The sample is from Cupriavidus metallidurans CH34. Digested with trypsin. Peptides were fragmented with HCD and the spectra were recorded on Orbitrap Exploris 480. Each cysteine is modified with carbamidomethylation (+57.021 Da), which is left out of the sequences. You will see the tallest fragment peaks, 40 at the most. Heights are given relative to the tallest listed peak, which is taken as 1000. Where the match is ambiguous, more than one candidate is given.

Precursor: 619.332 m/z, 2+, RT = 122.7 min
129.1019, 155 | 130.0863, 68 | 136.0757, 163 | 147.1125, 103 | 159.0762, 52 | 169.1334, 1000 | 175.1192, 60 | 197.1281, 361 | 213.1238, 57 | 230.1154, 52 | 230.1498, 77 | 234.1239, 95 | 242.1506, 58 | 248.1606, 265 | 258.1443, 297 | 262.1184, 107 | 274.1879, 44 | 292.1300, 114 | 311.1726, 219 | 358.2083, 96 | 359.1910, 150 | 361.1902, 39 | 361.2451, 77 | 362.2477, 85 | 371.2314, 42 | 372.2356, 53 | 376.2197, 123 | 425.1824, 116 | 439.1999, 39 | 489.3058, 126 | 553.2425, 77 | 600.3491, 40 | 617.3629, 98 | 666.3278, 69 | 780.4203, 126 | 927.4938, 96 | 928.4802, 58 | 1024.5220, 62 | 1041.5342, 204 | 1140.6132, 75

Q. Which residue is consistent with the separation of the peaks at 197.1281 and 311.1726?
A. Delta = 114.0445; match: asparagine (N) (residue mass 114.0429).

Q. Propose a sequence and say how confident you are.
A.
1) PVNFYQIQTK [99%]

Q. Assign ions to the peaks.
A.
129.1019  y1-H2O
130.0863  y1-NH3
136.0757  imm. Y
147.1125  y1
169.1334  a2
197.1281  b2
230.1154  internal QT
230.1498  y2-H2O
234.1239  internal NF-CO
242.1506  internal QI
248.1606  y2
262.1184  internal NF
292.1300  internal YQ
311.1726  b3
358.2083  y3-H2O
359.1910  y3-NH3
361.1902  internal VNF
376.2197  y3
425.1824  internal NFY
439.1999  internal FYQ
489.3058  y4
553.2425  internal NFYQ
617.3629  y5
780.4203  y6
927.4938  y7
1024.5220  y8-NH3
1041.5342  y8
1140.6132  y9